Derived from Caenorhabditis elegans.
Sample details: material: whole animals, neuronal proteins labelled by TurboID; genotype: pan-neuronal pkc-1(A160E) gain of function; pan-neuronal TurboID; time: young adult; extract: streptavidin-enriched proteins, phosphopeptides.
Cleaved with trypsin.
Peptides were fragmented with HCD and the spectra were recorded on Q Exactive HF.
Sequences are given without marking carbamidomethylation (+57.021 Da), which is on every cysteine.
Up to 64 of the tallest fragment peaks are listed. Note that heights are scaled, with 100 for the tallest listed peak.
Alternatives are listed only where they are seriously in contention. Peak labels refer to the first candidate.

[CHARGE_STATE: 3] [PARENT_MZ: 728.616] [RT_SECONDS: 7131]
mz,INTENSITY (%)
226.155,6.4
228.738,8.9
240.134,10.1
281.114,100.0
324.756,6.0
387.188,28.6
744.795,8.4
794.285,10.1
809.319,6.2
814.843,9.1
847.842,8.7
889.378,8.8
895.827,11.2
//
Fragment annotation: 281.114 = y2 | 387.188 = b3 | 895.827 = b15^2+ | 240.134 = b2-H2O | 744.795 = b13-H3PO4^2+ | 226.155 = internal PK
Candidate: KEEPKEES(ph)DDDM(ox)GFGLFD
Chance of being right: 0.60
Also possible: something unlisted (0.40)
Precursor neutral mass: 2182.826 Da